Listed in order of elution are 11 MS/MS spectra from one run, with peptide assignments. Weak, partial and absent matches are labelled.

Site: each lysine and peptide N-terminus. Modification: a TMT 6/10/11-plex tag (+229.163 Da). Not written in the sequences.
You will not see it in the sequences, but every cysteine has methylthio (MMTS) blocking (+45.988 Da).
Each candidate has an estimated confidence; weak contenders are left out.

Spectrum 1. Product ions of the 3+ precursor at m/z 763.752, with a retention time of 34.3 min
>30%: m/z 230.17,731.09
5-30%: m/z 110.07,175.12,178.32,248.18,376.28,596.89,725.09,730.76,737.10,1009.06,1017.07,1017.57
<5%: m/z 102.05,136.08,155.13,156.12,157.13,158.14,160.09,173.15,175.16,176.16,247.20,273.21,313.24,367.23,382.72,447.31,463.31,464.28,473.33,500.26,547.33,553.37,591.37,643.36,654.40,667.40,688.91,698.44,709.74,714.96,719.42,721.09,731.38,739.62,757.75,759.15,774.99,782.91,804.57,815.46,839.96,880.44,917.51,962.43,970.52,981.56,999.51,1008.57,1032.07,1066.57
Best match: LNRSDS[Phospho]DSSTLAKK
Confidence: very likely, 90%
Residues the ladder does not order: L1-D5, S9-L11, A12-K13
Assigned peaks: 731.09 = precursor-H3PO4³⁺ | 230.17 = whole tag | 376.28 = y1 | 596.89 = y7²⁺ | 757.75 = precursor-H2O³⁺ | 500.26 = b7-H3PO4²⁺ | 815.46 = b5 | 999.51 = b7-H3PO4 | 654.40 = y8²⁺ | 688.91 = y9-H3PO4²⁺ | 553.37 = y6²⁺ | 804.57 = y3

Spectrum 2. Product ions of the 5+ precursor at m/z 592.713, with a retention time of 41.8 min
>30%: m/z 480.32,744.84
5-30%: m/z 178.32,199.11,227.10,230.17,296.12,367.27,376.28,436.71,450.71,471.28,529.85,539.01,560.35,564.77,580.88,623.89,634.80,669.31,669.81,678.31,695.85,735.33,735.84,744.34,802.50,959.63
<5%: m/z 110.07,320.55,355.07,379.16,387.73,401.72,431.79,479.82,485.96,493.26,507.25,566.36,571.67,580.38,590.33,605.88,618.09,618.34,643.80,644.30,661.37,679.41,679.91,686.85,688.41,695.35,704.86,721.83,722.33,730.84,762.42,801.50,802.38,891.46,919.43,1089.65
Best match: ATS[Phospho]PPHLDGTSNPESTVPEKK
Confidence: very likely, 90%
Competing matches: AT[Phospho]SPPHLDGTSNPESTVPEKK (long shot, 10%)
The doubt is over which residue is modified.
Residues the ladder does not order: A1-H6, G9-T10, S11-N12
Assigned peaks (top candidate): 480.32 = y4²⁺ | 744.84 = b12²⁺+i | 623.89 = y7²⁺ | 744.34 = b12²⁺ | 471.28 = b3-H3PO4 | 230.17 = whole tag | 735.84 = b12-H2O²⁺+i | 735.33 = b12-H2O²⁺ | 227.10 = int(PE) | 376.28 = y1 | 529.85 = y5²⁺ | 199.11 = int(PE-CO) | 678.31 = b11-H2O²⁺ | 634.80 = b10-H2O²⁺ | 959.63 = y4 | 367.27 = y2²⁺ | 580.88 = y6²⁺+i | 695.85 = b12-H3PO4²⁺+i | 450.71 = b6²⁺ | 564.77 = b8²⁺ | 580.38 = y6²⁺ | 679.91 = y8-H2O²⁺+i | 431.79 = y3²⁺ | 695.35 = b12-H3PO4²⁺ | 320.55 = y4³⁺ | 644.30 = b10²⁺+i | 688.41 = y8²⁺ | 401.72 = b6-H3PO4²⁺ | 643.80 = b10²⁺ | 679.41 = y8-H2O²⁺ | 110.07 = immonium H | 507.25 = b7²⁺

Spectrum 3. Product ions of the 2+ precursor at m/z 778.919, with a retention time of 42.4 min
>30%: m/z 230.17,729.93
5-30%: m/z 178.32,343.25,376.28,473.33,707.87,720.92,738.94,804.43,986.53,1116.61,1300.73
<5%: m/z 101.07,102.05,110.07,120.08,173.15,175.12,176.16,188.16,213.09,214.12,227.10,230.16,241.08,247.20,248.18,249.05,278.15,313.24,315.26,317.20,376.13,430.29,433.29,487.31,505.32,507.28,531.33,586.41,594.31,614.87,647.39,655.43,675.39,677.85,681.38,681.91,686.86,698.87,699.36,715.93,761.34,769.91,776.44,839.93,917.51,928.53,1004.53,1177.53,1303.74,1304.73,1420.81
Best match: LSTGSELS[Phospho]PK
Confidence: near certain, 99%
Residues the ladder does not order: G4-S5
Assigned peaks: 729.93 = precursor-H3PO4²⁺ | 230.17 = whole tag | 473.33 = y2 | 986.53 = b8-H3PO4 | 376.28 = y1 | 804.43 = b6 | 343.25 = b1 | 1116.61 = y9-H3PO4 | 655.43 = y4-H3PO4 | 430.29 = b2 | 102.05 = immonium E | 315.26 = a1 | 917.51 = b7 | 769.91 = precursor-H2O²⁺ | 647.39 = a5 | 928.53 = y7-H3PO4 | 675.39 = b5 | 776.44 = a6 | 531.33 = b3

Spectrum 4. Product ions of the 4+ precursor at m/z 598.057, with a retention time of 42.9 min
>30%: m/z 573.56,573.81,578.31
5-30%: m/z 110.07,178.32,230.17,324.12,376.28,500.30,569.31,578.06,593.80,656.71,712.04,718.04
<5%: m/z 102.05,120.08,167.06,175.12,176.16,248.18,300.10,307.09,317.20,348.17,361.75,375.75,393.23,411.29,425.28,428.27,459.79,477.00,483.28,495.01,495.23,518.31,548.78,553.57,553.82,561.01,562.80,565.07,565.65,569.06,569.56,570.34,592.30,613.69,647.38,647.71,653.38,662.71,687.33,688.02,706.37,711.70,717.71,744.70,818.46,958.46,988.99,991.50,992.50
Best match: YKVS[Phospho]YNKQTGECR
Confidence: very likely, 90%
Competing matches: YKVSY[Phospho]NKQTGECR (long shot, 5%)
The doubt is over which residue is modified.
Residues the ladder does not order: Y5-N6, K7-E11
Assigned peaks (top candidate): 573.81 = precursor-H3PO4⁴⁺+i | 573.56 = precursor-H3PO4⁴⁺ | 230.17 = whole tag | 324.12 = y2 | 593.80 = precursor-NH3⁴⁺ | 175.12 = y1 | 459.79 = b4-H3PO4²⁺ | 687.33 = y9²⁺ | 375.75 = b2²⁺ | 548.78 = y7²⁺ | 307.09 = y2-NH3 | 425.28 = b3²⁺ | 393.23 = b1 | 102.05 = immonium E

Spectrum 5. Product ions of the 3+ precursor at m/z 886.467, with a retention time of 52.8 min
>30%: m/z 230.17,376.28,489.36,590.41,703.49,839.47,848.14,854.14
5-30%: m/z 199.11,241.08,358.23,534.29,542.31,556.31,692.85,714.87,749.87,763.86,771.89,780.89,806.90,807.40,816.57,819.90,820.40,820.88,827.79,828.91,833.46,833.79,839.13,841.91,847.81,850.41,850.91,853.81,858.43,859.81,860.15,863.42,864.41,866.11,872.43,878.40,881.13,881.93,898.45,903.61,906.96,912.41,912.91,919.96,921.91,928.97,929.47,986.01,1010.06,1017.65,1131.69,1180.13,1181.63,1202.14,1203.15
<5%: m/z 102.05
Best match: QTT[Phospho]RVNAESTENNSLLTIK
Confidence: toss-up, 60%
Competing matches: QT[Phospho]TRVNAESTENNSLLTIK (long shot, 35%)
The doubt is over which residue is modified.
Assigned peaks (top candidate): 590.41 = y3 | 376.28 = y1 | 703.49 = y4 | 230.17 = whole tag | 489.36 = y2 | 853.81 = precursor-H3PO4³⁺ | 816.57 = y5 | 872.43 = b14-H3PO4²⁺ | 903.61 = y6 | 542.31 = b3-H3PO4 | 358.23 = b1 | 929.47 = b15-H3PO4²⁺+i | 828.91 = b13-H3PO4²⁺ | 714.87 = b11-H3PO4²⁺ | 771.89 = b12-H3PO4²⁺ | 912.91 = b14-NH3²⁺ | 1131.69 = y8 | 1017.65 = y7 | 928.97 = b15-H3PO4²⁺ | 912.41 = b14-H2O²⁺ | 556.31 = b8-H3PO4²⁺ | 820.88 = b12²⁺ | 763.86 = b11²⁺ | 102.05 = immonium E

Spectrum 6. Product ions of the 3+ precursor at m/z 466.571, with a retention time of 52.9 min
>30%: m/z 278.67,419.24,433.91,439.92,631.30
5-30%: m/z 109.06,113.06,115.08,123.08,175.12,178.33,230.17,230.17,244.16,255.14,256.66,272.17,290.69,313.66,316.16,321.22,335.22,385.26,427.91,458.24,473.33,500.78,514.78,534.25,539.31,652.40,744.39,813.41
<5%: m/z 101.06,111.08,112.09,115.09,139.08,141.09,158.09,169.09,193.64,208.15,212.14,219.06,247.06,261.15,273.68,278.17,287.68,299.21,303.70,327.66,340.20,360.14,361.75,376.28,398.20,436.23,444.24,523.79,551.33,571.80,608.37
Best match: RTS[Phospho]LPCIPR
Confidence: near certain, 98%
Residues the ladder does not order: none
Assigned peaks: 433.91 = precursor-H3PO4³⁺ | 278.67 = b3-H3PO4²⁺ | 631.30 = y5 | 534.25 = y4 | 335.22 = b4-H3PO4²⁺ | 255.14 = y2-NH3 | 316.16 = y5²⁺ | 272.17 = y2 | 744.39 = y6 | 175.12 = y1 | 458.24 = b6-H3PO4²⁺ | 244.16 = b2²⁺ | 230.17 = whole tag | 813.41 = y7-H3PO4 | 385.26 = y3 | 514.78 = b7-H3PO4²⁺ | 247.06 = int(PC) | 193.64 = b1²⁺ | 327.66 = b3²⁺ | 158.09 = y1-NH3 | 219.06 = int(PC-CO) | 112.09 = immonium R-NH3 | 360.14 = int(LPC)

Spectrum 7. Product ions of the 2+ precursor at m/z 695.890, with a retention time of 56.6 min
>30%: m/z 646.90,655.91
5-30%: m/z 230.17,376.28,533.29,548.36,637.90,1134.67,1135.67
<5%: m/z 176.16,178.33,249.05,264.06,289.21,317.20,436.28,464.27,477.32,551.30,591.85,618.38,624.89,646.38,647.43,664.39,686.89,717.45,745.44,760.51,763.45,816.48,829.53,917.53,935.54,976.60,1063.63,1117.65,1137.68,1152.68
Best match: SFS[Phospho]LVATK
Confidence: near certain, 99%
Residues the ladder does not order: none
Assigned peaks: 646.90 = precursor-H3PO4²⁺ | 230.17 = whole tag | 376.28 = y1 | 533.29 = b3-H3PO4 | 548.36 = y3 | 760.51 = y5 | 317.20 = b1 | 477.32 = y2 | 745.44 = b5-H3PO4 | 646.38 = b4-H3PO4 | 829.53 = y6-H3PO4 | 647.43 = y4 | 464.27 = b2 | 686.89 = precursor-H2O²⁺ | 976.60 = y7-H3PO4 | 816.48 = b6-H3PO4 | 436.28 = a2 | 917.53 = b7-H3PO4 | 289.21 = a1

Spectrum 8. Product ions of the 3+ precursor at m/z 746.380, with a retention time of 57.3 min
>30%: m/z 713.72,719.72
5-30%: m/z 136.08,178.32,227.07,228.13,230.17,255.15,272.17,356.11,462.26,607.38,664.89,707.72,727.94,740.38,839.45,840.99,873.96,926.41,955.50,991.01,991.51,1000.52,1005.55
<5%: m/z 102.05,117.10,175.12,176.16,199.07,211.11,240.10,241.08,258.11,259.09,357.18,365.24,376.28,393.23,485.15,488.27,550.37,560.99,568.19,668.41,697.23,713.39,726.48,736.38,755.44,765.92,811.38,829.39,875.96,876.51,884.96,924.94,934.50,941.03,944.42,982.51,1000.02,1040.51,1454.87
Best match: YS[Phospho]FSDDTKSPLSVPR
Confidence: near certain, 98%
Residues the ladder does not order: S4-D5, T7-K8, P10-V13
Assigned peaks: 713.72 = precursor-H3PO4³⁺ | 607.38 = y9²⁺ | 230.17 = whole tag | 664.89 = y10²⁺ | 839.45 = y13²⁺ | 873.96 = y14-H3PO4²⁺ | 462.26 = b2-H3PO4 | 926.41 = b6-H3PO4 | 255.15 = y2-NH3 | 740.38 = precursor-H2O³⁺ | 136.08 = immonium Y | 272.17 = y2 | 811.38 = b5-H3PO4 | 884.96 = b12-H3PO4²⁺ | 668.41 = y6 | 393.23 = b1 | 175.12 = y1 | 736.38 = b9-H3PO4²⁺ | 755.44 = y7 | 934.50 = b13-H3PO4²⁺ | 765.92 = y12²⁺ | 365.24 = a1 | 924.94 = b12-H2O²⁺

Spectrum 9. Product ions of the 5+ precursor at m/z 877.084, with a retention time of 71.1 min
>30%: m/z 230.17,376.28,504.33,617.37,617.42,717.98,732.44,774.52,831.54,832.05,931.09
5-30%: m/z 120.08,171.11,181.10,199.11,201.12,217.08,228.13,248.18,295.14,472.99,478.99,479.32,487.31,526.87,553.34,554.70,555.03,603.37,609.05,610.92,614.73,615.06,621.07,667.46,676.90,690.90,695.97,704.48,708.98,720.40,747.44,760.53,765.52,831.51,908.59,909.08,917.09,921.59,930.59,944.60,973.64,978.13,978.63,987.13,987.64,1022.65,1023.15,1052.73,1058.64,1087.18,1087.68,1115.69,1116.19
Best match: RKPVLPALTINPTIAEGPS[Phospho]PTSEGASEANLVDLQK
Confidence: toss-up, 55%
Competing matches: RKPVLPALTINPTIAEGPSPTSEGAS[Phospho]EANLVDLQK (long shot, 15%); RKPVLPALTINPTIAEGPSPTS[Phospho]EGASEANLVDLQK (long shot, 15%); RKPVLPALTINPTIAEGPSPT[Phospho]SEGASEANLVDLQK (long shot, 10%)
The doubt is over which residue is modified.
Assigned peaks (top candidate): 832.05 = b11²⁺+i | 732.44 = y4 | 376.28 = y1 | 831.54 = b11²⁺ | 504.33 = y2 | 717.98 = b9²⁺ | 230.17 = whole tag | 617.42 = y3 | 931.09 = b13²⁺+i | 774.52 = b10²⁺ | 921.59 = b13-H2O²⁺ | 930.59 = b13²⁺ | 555.03 = b11³⁺+i | 1087.68 = b16²⁺+i | 667.46 = b8²⁺ | 1116.19 = b17²⁺+i | 1023.15 = b15²⁺+i | 554.70 = b11³⁺ | 831.51 = y5 | 708.98 = b9-H2O²⁺ | 987.64 = b14²⁺+i | 1022.65 = b15²⁺ | 1087.18 = b16²⁺ | 765.52 = b10-H2O²⁺ | 1115.69 = b17²⁺ | 978.63 = b14-NH3²⁺ | 181.10 = int(PT-H2O) | 610.92 = b7²⁺ | 487.31 = y2-NH3 | 987.13 = b14²⁺ | 217.08 = int(SE) | 526.87 = b5²⁺ | 1052.73 = b5 | 479.32 = b9³⁺+i | 199.11 = int(PT) | 944.60 = y6 | 228.13 = int(IN) | 1058.64 = y7 | 478.99 = b9³⁺ | 978.13 = b14-H2O²⁺ | 171.11 = int(PT-CO)

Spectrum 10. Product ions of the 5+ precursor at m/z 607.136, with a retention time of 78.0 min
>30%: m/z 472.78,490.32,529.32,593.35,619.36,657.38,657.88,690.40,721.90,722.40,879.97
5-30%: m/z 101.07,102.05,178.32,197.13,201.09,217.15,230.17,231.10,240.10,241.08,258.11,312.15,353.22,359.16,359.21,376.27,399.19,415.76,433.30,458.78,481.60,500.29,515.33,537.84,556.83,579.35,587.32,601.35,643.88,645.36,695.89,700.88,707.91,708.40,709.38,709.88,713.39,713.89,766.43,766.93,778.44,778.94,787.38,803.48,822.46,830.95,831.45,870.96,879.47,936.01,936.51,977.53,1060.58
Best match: ENKNLQQEISDLTEQIAEGGK
Confidence: near certain, 99%
Residues the ladder does not order: N2-K3, S10-D11, E14-Q15
Assigned peaks: 490.32 = y3 | 722.40 = b8²⁺+i | 593.35 = b6²⁺ | 472.78 = b4²⁺ | 690.40 = y5 | 619.36 = y4 | 721.90 = b8²⁺ | 529.32 = b5²⁺ | 879.97 = b11²⁺+i | 657.88 = b7²⁺+i | 657.38 = b7²⁺ | 879.47 = b11²⁺ | 433.30 = y2 | 230.17 = whole tag | 376.27 = y1 | 415.76 = b3²⁺ | 803.48 = y6 | 778.94 = b9²⁺+i | 102.05 = immonium E | 601.35 = y4-H2O | 778.44 = b9²⁺ | 258.11 = int(QE) | 359.16 = int(TEQ) | 936.51 = b12²⁺+i | 217.15 = y2²⁺ | 201.09 = int(AE) | 713.89 = b8-NH3²⁺+i | 240.10 = int(QE-H2O) | 359.21 = b1 | 870.96 = b11-NH3²⁺ | 101.07 = immonium Q | 231.10 = int(TE) | 713.39 = b8-NH3²⁺ | 936.01 = b12²⁺ | 1060.58 = y8 | 977.53 = b13-H2O²⁺

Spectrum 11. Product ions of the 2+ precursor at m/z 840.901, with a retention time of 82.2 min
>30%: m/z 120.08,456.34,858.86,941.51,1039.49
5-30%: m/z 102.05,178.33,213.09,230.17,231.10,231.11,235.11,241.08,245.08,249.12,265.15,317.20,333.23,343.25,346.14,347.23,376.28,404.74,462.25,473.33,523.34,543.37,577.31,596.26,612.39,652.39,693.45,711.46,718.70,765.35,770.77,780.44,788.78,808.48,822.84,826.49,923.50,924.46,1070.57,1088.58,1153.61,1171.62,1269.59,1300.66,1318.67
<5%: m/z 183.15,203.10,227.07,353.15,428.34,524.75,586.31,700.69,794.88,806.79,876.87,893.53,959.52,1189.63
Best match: LISS[Phospho]VDDFTEFV
Confidence: near certain, 98%
Residues the ladder does not order: S4-D6, F8-E10, F11-V12
Assigned peaks: 120.08 = immonium F | 456.34 = b2 | 941.51 = b7-H3PO4 | 1039.49 = b7 | 265.15 = y2 | 230.17 = whole tag | 343.25 = b1 | 231.11 = int(FT-H2O) | 612.39 = b4-H3PO4 | 711.46 = b5-H3PO4 | 231.10 = int(TE) | 826.49 = b6-H3PO4 | 924.46 = b6 | 543.37 = b3 | 102.05 = immonium E | 249.12 = int(FT) | 1088.58 = b8-H3PO4 | 1269.59 = b9-H2O | 213.09 = int(TE-H2O) | 1318.67 = b10-H3PO4 | 203.10 = int(TE-CO) | 428.34 = a2 | 1189.63 = b9-H3PO4

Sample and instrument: Material from Mus musculus was analysed. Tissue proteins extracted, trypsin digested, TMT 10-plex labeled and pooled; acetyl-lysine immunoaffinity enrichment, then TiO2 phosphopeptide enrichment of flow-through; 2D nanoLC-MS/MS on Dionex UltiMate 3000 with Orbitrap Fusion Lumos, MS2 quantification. Sample conditions: strain: C57BL/6J; material: quadriceps muscle; extract: TiO2 phosphopeptide enrichment (acetyl-lysine flow-through); sex: female; mixed groups: young, aged, aged + Corylin, pooled reference. Proteolysis: trypsin. Acquisition instrument: Orbitrap Fusion Lumos.